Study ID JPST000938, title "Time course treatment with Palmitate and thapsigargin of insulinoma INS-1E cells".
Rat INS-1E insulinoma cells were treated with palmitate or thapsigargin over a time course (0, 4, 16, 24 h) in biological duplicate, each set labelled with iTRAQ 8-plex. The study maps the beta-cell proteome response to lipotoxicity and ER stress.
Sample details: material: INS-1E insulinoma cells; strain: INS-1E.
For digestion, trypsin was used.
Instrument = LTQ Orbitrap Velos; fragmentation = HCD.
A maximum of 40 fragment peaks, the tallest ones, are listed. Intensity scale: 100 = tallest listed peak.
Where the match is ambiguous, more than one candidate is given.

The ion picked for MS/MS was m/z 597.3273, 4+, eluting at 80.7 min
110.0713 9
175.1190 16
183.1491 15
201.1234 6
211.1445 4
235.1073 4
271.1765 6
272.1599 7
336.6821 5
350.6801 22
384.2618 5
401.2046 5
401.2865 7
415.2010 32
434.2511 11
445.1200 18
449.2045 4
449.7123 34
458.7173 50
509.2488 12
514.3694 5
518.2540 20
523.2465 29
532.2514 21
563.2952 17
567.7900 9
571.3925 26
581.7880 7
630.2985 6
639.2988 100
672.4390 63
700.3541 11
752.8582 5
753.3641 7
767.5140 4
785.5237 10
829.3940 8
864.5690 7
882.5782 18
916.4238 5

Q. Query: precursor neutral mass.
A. The neutral mass is 2385.280 Da, from (m/z − 1.00728) × 4.

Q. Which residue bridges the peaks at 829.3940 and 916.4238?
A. The gap is 87.0298, which matches serine (S), residue mass 87.0320.

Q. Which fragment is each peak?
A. 175.1190 is y1 | 401.2865 is y3 | 514.3694 is y4 | 571.3925 is y5 | 672.4390 is y6 | 785.5237 is y7 | 882.5782 is y8 | 434.2511 is b1 | 563.2952 is b2 | 700.3541 is b3 | 350.6801 is b3++ | 829.3940 is b4 | 415.2010 is b4++ | 916.4238 is b5 | 458.7173 is b5++ | 532.2514 is b6++ | 581.7880 is b7++ | 639.2988 is b8++ | 752.8582 is b10++ | 271.1765 is y2-NH3 | 384.2618 is y3-NH3 | 767.5140 is y7-H2O | 864.5690 is y8-H2O | 449.7123 is b5-H2O++ | 523.2465 is b6-H2O++ | 630.2985 is b8-H2O++ | 183.1491 is internal PL-CO | 211.1445 is internal PL | 235.1073 is internal SF | 272.1599 is internal LTG | 449.2045 is internal SFVD | 110.0713 is imm. H | 753.3641 is b10++ iso1

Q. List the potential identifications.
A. [iTRAQ8plex]-EEHESFVDINPLTGIILR (high)